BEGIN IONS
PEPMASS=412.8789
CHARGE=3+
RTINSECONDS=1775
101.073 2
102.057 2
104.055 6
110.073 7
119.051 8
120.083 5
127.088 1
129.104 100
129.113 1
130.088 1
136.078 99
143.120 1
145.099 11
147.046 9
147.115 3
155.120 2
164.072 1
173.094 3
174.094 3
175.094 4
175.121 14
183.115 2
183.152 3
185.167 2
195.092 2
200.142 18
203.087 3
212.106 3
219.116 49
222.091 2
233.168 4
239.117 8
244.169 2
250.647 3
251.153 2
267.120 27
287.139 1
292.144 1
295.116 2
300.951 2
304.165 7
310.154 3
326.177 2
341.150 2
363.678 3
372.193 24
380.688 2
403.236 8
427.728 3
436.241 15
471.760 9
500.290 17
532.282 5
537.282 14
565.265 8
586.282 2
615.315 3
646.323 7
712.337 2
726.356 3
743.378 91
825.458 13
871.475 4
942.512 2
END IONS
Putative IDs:
1) YMAKPNEVER - 0.99
PTMs: none
Monoisotopic mass: 1235.5969 Da
Matched intensity: 57%
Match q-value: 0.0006
From protein: Large ribosomal subunit protein uL13 (rplM, A0AAW9JRP5)
Position in protein: 5-14
Species: Carnobacterium maltaromaticum
Ion assignments: 136.08 = imm. Y | 743.38 = y6 | 267.12 = a2 | 372.19 = y6^2 | 200.14 = int AK | 436.24 = y7^2 | 537.28 = y9^2 | 175.12 = y1 | 471.76 = y8^2 | 403.24 = y3 | 239.12 = b4-NH3^2 | 646.32 = y5 | 304.17 = y2 | 104.06 = imm. M | 532.28 = y4 | 175.09 = int MA-CO | 871.48 = y7 | 363.68 = y6-NH3^2 | 427.73 = y7-NH3^2 | 726.36 = y6-NH3 | 203.09 = int MA | 212.11 = int PN | 341.15 = int PNE | 942.51 = y8 | 295.12 = b2 | 102.06 = imm. E | 287.14 = y2-NH3

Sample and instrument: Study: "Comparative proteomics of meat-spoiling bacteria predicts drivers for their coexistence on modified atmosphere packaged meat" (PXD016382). The sample: material: bacterial cells; medium: meat simulation medium; time: exponential growth phase. Proteins were digested with trypsin. Fragmentation by HCD; spectra measured on Q Exactive HF-X.